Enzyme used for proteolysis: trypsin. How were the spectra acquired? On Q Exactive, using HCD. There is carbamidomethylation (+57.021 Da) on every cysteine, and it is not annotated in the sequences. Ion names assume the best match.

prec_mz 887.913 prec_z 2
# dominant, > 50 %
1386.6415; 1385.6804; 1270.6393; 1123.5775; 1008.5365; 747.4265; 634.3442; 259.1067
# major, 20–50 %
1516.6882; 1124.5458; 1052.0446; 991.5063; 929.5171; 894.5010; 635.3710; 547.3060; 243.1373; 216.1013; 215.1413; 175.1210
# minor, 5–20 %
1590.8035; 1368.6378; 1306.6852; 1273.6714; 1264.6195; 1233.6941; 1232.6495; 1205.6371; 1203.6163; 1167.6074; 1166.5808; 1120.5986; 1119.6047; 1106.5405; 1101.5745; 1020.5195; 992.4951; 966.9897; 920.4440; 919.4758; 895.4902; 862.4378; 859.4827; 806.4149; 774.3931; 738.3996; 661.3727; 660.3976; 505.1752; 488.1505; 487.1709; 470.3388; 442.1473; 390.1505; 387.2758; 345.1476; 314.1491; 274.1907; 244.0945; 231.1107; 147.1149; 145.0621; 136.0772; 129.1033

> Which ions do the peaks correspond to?
634.34 is y5; 1123.58 is y9; 1385.68 is y11; 259.11 is b3; 1270.64 is y10; 1008.54 is y8; 747.43 is y6; 175.12 is y1; 894.50 is y7; 991.51 is y8-NH3; 547.31 is y4; 1516.69 is y12; 488.15 is b5-NH3; 505.18 is b5; 274.19 is y2; 487.17 is b5-H2O; 390.15 is b4; 387.28 is y3; 145.06 is b2; 231.11 is a3; 1106.54 is y9-NH3; 1368.64 is y11-NH3

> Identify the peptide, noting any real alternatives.
SGNMDFDNFISCLVR
Confidence: high, 99%
Also possible: none found